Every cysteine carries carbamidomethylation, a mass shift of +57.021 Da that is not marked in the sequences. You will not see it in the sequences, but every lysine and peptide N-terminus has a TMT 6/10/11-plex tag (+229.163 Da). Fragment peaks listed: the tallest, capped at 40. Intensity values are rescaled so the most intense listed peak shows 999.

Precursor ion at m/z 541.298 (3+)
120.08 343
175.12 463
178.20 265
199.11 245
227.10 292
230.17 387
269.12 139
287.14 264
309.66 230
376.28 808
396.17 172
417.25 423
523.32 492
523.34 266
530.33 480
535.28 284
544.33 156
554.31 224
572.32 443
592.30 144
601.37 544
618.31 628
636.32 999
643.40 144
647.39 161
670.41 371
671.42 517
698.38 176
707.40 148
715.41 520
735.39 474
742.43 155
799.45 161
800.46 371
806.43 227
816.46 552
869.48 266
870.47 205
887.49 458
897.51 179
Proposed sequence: M[Oxidation]GTTVATNALLER
Reliability: firm
Modifications: oxidation on M1
Calculated monoisotopic mass: 1620.8708 Da
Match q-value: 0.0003
Source protein: 5-oxoprolinase (Oplah, Q8K010)
Measured neutral mass: 1620.872 Da
Ions assigned: b4 at 636.32, b4-H2O at 618.31, y7 at 816.46, y5 at 601.37, y6 at 715.41, y4 at 530.33, b5 at 735.39, y1 at 175.12, y8 at 887.49, b4-CH4SO at 572.32, y3 at 417.25, cleaved tag at 230.17, b3 at 535.28, y8-H2O at 869.48, y2-NH3 at 287.14, b6 at 806.43, y8-NH3 at 870.47, y6-NH3 at 698.38, b6-CH4SO at 742.43, a5 at 707.40

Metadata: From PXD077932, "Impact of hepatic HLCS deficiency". Species: Mus musculus. The sample: run type: fraction series; material: liver; genotype: Hlcs floxed; time: 24 h fasted; tmt mix: eGFP-injected control and iCre-injected Hlcs liver knockout; fraction: 16. Proteins were subjected to digestion with trypsin. Recorded with HCD fragmentation (instrument: Orbitrap Fusion Lumos).